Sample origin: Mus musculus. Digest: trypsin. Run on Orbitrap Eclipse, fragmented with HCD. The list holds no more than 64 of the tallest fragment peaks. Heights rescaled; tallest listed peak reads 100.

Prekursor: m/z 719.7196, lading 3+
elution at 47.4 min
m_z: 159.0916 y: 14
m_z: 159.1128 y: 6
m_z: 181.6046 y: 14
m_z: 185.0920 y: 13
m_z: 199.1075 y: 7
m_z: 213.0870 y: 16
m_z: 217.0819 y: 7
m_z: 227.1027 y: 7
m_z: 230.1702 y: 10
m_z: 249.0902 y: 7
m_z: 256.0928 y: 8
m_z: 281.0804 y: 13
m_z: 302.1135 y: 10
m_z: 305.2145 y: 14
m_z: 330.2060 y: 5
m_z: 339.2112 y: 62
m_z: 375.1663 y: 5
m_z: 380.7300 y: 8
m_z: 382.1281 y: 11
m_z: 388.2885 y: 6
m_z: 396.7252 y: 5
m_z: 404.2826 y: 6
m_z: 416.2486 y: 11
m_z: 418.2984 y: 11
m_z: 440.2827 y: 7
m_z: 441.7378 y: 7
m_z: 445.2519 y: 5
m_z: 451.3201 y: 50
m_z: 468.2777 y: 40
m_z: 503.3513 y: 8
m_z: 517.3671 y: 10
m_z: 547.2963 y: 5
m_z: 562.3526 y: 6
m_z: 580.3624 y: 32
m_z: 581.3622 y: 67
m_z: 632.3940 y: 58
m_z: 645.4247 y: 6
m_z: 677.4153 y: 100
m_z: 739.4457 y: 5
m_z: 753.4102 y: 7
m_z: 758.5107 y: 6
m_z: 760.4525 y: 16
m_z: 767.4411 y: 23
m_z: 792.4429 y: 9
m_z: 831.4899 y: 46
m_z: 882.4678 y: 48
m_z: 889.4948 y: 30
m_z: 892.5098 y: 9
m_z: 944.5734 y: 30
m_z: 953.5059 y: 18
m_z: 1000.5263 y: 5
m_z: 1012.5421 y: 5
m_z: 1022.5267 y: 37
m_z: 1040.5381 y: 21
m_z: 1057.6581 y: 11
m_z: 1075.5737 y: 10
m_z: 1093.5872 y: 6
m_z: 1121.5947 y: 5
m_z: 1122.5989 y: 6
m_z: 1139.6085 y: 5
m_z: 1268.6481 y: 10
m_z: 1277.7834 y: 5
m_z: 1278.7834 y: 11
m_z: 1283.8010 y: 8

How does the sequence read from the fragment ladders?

The precursor ion at m/z 719.7196 carries charge 3+, so its neutral mass is 2156.137 Da.

y series, C-terminal residue first, counted from water plus a proton (19.018):
y1 451.3201: +432.3023 = K(+304.21)
y2 580.3624: +129.0423 = E
y3 677.4153: +97.0529 = P
y4 792.4429: +115.0276 = D
y5 889.4948: +97.0519 = P
Whole peptide (MH+) minus the last y ion: 1267.65 = a gap of unknown composition

b ions read from the N-terminal end; the starting point is a proton (1.007):
b1 468.2777: +467.2704 = Y with the terminal +304.21
b2 581.3622: +113.0845 = L/I
b3 767.4411: +186.0789 = W
b4 882.4678: +115.0267 = D
b5 953.5059: +71.0381 = A
b6 1040.5381: +87.0322 = S
b7 1139.6085: +99.0704 = V
b8 1268.6481: +129.0396 = E

Matched peptide: [TMTpro]-YLWDASVEPDPEK[TMTpro]. Calculated mass: 2156.129 Da. The steps do not tell L from I, so the letters chosen there are not shown by the ladders.

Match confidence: 99%
Identified fragments:
- y3, 677.4153
- b2, 581.3622
- y3++, 339.2112
- y1, 451.3201
- b4, 882.4678
- b1, 468.2777
- b6-H2O, 1022.5267
- y2, 580.3624
- y5, 889.4948
- b3, 767.4411
- b6, 1040.5381
- b5, 953.5059
- int(PD), 213.0870
- Imm-W, 159.0916
- tag ion, 305.2145
- int(PD-CO), 185.0920
- int(WD), 302.1135
- b8, 1268.6481
- y4, 792.4429
- int(EP-CO), 199.1075
- a1, 440.2827
- int(EP), 227.1027
- y2-H2O, 562.3526
- b7-H2O iso1, 1122.5989
- y4++, 396.7252
- a3, 739.4457
- a6, 1012.5421
- y3-H2O++, 330.2060
- y6-H2O, 1000.5263
- b7, 1139.6085
- b7-H2O, 1121.5947
- y5++, 445.2519